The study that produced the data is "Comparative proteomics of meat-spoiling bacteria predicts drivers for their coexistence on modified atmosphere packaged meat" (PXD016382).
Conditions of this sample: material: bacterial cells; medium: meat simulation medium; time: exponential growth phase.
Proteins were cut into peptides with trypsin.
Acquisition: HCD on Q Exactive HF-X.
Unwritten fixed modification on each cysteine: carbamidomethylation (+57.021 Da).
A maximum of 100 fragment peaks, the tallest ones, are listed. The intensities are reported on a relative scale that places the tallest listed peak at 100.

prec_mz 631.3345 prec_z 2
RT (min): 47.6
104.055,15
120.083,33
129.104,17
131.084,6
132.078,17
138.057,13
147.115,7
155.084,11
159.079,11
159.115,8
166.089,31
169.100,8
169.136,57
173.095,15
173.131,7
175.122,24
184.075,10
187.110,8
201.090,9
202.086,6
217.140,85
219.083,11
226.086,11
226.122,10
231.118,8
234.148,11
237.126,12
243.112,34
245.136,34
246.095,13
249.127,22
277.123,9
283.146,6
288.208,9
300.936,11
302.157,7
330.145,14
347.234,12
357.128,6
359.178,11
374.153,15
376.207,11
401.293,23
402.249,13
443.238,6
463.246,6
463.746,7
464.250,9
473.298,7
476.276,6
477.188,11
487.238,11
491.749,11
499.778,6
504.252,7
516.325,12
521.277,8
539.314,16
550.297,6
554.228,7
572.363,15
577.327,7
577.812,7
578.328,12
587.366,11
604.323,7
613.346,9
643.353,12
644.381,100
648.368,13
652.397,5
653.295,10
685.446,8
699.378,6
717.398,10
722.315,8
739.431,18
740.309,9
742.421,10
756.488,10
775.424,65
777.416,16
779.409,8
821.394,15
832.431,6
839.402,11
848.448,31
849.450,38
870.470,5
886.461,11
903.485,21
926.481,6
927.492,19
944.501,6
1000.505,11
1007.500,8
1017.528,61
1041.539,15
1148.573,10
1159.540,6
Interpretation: IMNQMGADILR (99%)
Chemical formula: C52H92N16O16S2
Calculated monoisotopic mass: 1260.6319 Da
Bond coverage: 9 of 10
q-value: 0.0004
Source protein: Isoleucine--tRNA ligase (ileS, A0A1D2JR27)
Position in protein: 607-617
Organism: Brochothrix thermosphacta
Observed mass: 1260.654 Da
Interpreted peaks: y1 = 175.122, y2 = 288.208, y3 = 401.293, y4 = 516.325, y6 = 644.381, y7 = 775.424, y8 = 903.485, y9 = 1017.528, y10 = 1148.573, b2 = 245.136, b3 = 359.178, b4 = 487.238, y8-NH3 = 886.461, y8-H2O(2+) = 443.238, y9-NH3 = 1000.505, a2 = 217.140, internal MNQ = 374.153, immonium M = 104.055
Probable second peptide in the scan: ANKTDLVNSVAEATELSK/3 at m/z 630.67, with y1 = 147.115, y2 = 234.148, y3 = 347.234, y4 = 476.276, y5 = 577.327, b6 = 643.353, y6 = 648.368, b7 = 742.421, y8 = 848.448